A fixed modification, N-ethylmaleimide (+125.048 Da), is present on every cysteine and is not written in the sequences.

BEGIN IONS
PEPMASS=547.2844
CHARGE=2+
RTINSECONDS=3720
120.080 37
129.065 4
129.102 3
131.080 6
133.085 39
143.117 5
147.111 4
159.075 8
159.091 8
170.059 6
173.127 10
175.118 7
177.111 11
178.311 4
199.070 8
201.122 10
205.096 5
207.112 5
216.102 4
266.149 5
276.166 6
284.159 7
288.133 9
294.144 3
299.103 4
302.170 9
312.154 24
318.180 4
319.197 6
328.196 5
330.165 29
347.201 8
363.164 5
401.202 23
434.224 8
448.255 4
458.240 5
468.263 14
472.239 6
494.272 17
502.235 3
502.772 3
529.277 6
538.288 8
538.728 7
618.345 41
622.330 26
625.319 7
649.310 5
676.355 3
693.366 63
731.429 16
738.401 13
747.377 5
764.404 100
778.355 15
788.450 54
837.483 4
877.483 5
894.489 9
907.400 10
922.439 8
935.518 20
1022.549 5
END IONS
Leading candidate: (+42.01)-SSIAAQFATR
P(correct): 99%
Intensity explained: 47%
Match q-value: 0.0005
Order not shown by the fragments: S1-S2
Labelled peaks: [(120.080, "immonium F"), (173.127, "int SI-CO"), (175.118, "y1"), (199.070, "b2-H2O"), (201.122, "int SI"), (276.166, "y2"), (302.170, "a3"), (312.154, "b3-H2O"), (330.165, "b3"), (347.201, "y3"), (401.202, "b4"), (472.239, "b5"), (494.272, "y4"), (622.330, "y5"), (693.366, "y6"), (764.404, "y7"), (877.483, "y8")]
Further peaks fit a co-eluting peptide: ASFGLALDTAK (2+, m/z 547.30): y1 147.111, b2 159.075, y3 319.197, b4 363.164, y4 434.224, y6 618.345, y7 731.429, y8 788.450, y9 935.518, y10 1022.549

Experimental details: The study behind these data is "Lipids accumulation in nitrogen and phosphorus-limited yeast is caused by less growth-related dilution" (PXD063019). The study's record names Yarrowia lipolytica and Rhodotorula toruloides. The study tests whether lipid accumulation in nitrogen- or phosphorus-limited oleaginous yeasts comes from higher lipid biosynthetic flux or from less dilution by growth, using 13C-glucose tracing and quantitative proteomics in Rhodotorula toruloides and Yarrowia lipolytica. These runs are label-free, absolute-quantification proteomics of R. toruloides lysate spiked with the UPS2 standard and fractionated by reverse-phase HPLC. Recorded for this sample: strain: IFO0880; material: cells; method: label-free data-dependent acquisition, Orbitrap Fusion Lumos. enzyme=trypsin. The fragmentation method was HCD.